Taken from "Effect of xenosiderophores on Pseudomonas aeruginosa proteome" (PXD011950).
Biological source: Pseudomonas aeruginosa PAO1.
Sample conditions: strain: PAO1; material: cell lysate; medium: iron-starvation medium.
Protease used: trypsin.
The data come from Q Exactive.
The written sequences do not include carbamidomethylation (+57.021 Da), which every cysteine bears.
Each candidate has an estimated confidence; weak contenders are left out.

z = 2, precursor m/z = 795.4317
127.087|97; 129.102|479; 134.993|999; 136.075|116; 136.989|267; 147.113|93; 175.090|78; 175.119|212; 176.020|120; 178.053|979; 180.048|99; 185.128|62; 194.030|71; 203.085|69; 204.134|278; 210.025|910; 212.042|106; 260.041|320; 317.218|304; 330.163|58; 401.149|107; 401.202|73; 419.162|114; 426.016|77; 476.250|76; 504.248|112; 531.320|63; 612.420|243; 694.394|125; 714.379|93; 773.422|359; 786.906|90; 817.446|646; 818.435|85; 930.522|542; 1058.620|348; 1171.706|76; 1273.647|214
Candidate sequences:
* AMSELKLGAASVDLGK | 99%
PTMs: none | Formula: C68H120N18O23S | Precursor mass error: -0.4 ppm | Intensity explained: 43% | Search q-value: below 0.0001 | From protein: Glyceraldehyde-3-phosphate dehydrogenase-like protein (gap2, Q02PG5) | Organism: Pseudomonas aeruginosa | Residues the ladder does not order: A1-M2, S3-E4, G8-S11, V12-D13
Annotated peaks:
817.446: y9+
930.522: y10+
129.102: y1-H2O+
773.422: b7+
1058.620: y11+
317.218: y3+
204.134: y2+
1273.647: b13+
694.394: y14++
419.162: b4+
401.149: b4-H2O+
147.113: y1+
175.090: a2+
1171.706: y12+
203.085: b2+
531.320: y5+